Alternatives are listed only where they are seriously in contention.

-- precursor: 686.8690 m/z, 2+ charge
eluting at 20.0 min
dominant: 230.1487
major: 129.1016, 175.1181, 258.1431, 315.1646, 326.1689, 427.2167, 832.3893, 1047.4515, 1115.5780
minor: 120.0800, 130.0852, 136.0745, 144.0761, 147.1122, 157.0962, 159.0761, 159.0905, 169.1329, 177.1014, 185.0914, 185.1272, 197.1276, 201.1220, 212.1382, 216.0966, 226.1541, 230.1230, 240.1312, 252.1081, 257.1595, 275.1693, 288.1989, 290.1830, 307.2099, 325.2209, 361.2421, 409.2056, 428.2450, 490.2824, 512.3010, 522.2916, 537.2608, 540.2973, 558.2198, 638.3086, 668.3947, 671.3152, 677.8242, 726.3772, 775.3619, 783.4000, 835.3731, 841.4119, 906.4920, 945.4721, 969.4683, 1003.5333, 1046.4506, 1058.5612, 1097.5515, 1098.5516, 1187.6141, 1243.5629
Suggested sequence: (cam)-SIGLIGHTFDQK - 0.30
Assigned peaks:
147.1122,y1
275.1693,y2
537.2608,y4
638.3086,y5
775.3619,y6
832.3893,y7
945.4721,y8
1058.5612,y9
1115.5780,y10
258.1431,b2
315.1646,b3
428.2450,b4
1098.5516,b10
129.1016,y1-H2O
130.0852,y1-NH3
257.1595,y2-H2O
240.1312,b2-H2O
230.1487,a2
120.0800,F immonium

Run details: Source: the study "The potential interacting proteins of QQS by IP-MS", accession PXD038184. organism=Arabidopsis thaliana. Sample conditions: material: anthers; time: flower stage 12-15; extract: immunoprecipitate. Proteins were subjected to digestion with trypsin. The mass spectrometer used was LTQ, with HCD as the fragmentation method.